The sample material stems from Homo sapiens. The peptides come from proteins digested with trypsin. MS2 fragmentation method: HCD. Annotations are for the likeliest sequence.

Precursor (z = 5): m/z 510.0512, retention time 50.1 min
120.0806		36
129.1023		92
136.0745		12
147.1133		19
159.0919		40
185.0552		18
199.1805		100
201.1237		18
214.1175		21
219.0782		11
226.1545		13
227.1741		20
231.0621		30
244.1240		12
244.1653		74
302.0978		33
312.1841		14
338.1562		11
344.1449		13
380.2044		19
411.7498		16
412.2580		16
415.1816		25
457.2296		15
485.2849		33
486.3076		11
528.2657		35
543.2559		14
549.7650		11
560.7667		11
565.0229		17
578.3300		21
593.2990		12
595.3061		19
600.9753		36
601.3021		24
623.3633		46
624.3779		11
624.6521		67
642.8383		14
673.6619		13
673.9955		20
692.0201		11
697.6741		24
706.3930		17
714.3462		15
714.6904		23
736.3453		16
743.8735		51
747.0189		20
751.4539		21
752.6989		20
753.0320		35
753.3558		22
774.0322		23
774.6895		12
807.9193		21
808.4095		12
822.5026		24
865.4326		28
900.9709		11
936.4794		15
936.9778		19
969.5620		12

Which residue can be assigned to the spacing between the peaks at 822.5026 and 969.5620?
That is a gap of 147.0594, so it matches phenylalanine (F) (residue mass 147.0684).

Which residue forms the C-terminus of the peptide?
K (lysine).

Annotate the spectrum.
[(120.0806, "Imm-F"), (129.1023, "y1-18"), (147.1133, "y1"), (159.0919, "Imm-W"), (199.1805, "a2"), (219.0782, "AM(+15.99) internal"), (226.1545, "y2-18"), (227.1741, "b2"), (231.0621, "DD internal"), (244.1653, "y2"), (302.0978, "DDA internal"), (312.1841, "y5(2+)"), (344.1449, "LDD internal"), (380.2044, "KHN internal"), (411.7498, "y7(2+)"), (415.1816, "LDDA internal"), (457.2296, "b4"), (485.2849, "y8(2+)"), (486.3076, "y4"), (528.2657, "b5"), (578.3300, "y9(2+)"), (600.9753, "y15(3+)"), (623.3633, "y5"), (624.6521, "y16(3+)"), (642.8383, "y10(2+)"), (673.6619, "y17(3+)"), (673.9955, "y17(3+) iso1"), (743.8735, "y12(2+)"), (751.4539, "y6"), (774.0322, "y20(3+)"), (807.9193, "y13(2+)"), (822.5026, "y7"), (865.4326, "y14(2+)"), (900.9709, "y15(2+)"), (936.4794, "y16(2+)"), (936.9778, "y16(2+) iso1"), (969.5620, "y8")]

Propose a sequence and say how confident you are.
- LLDDAM(+15.99)AADKSDEWFAKHNKPK: 99%

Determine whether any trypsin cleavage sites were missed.
Missed after K10 and K17; count 2.

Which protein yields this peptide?
Glyoxalase domain-containing protein 4 (GLOD4, Q9HC38), residues 289 to 310.

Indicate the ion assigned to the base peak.
m/z 199.1805 is a2: the first 2 residues (LL), charge 1+, minus CO.

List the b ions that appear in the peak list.
b2, b4 and b5.